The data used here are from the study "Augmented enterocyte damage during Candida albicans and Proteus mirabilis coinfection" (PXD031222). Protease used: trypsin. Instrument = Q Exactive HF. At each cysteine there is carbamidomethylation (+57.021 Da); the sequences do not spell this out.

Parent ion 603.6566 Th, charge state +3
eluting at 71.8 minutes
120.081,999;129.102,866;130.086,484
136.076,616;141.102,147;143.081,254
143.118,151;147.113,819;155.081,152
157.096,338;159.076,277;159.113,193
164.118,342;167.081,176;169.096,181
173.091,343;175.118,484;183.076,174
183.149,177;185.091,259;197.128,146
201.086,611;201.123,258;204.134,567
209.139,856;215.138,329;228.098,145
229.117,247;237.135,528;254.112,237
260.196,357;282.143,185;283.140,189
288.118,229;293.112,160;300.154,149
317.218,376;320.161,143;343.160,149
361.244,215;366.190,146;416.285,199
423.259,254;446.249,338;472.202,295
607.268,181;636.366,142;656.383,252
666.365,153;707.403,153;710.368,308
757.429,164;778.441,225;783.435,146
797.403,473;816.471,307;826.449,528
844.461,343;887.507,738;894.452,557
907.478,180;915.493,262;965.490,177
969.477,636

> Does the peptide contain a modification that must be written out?
No.

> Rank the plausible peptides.
1) AAFRPLTSAPSSAEYLK [almost certain]

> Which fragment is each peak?
immonium F = 120.081, y1-H2O = 129.102, y1-NH3 = 130.086, immonium Y = 136.076, b2 = 143.081, y1 = 147.113, y2 = 260.196, internal SAE = 288.118, internal SAPS = 343.160, y3 = 423.259, b4 = 446.249, internal PSSAE = 472.202, b6 = 656.383, y6 = 710.368, b7 = 757.429, y7 = 797.403, a8 = 816.471, b8-H2O = 826.449, b8 = 844.461, a9 = 887.507, y8 = 894.452, b9 = 915.493, y9 = 965.490
Probably co-isolated: EAVEAAGYVLGK/2 at m/z 603.82, with b2 = 201.086, y2 = 204.134, b3 = 300.154, y3 = 317.218, y4 = 416.285, y6 = 636.366, y7 = 707.403, y8 = 778.441, y9 = 907.478